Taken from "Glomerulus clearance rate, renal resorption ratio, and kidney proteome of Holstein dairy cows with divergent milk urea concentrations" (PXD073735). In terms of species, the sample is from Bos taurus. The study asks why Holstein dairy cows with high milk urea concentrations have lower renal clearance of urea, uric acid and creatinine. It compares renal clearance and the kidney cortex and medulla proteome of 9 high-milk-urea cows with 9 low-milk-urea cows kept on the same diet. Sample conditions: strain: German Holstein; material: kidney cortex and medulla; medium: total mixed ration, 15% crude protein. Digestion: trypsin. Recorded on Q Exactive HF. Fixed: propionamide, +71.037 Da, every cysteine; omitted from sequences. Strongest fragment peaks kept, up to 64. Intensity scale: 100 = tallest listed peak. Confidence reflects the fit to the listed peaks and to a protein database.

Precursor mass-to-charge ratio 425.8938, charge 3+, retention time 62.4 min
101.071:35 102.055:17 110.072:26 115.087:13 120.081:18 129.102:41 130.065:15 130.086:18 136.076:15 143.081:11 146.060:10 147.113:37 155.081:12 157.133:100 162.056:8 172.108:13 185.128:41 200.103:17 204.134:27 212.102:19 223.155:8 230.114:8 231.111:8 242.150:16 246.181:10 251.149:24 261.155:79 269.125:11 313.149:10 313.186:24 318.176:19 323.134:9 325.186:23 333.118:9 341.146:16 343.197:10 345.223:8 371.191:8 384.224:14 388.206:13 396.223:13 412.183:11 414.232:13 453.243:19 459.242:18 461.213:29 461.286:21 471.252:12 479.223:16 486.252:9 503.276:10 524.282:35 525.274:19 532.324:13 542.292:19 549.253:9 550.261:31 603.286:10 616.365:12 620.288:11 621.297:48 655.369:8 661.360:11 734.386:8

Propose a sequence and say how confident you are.
1. ALQASALAAW[Dioxidation]GGK: strong

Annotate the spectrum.
101.071 is imm. Q; 115.087 is internal AA-CO; 129.102 is y1-H2O; 130.086 is y1-NH3; 143.081 is internal AA; 147.113 is y1; 157.133 is a2; 172.108 is internal QA-CO; 185.128 is b2; 200.103 is internal QA; 204.134 is y2; 212.102 is internal ASA-H2O; 230.114 is internal ASA; 242.150 is internal LQ; 261.155 is y3; 313.186 is b3; 333.118 is internal W[Dioxidation]GG; 343.197 is internal ASAL; 384.224 is b4; 453.243 is b5-H2O; 461.213 is y4-H2O; 471.252 is b5; 479.223 is y4; 524.282 is b6-H2O; 542.292 is b6; 550.261 is y5; 621.297 is y6; 734.386 is y7

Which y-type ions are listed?
y1, y2, y3, y4, y5, y6 and y7.

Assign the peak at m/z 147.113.
m/z: 147.113 | Ion: y1 | Description: the last residue (K), charge 1+

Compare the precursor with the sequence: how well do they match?
Theoretical m/z 425.8946; mass error -1.8 ppm.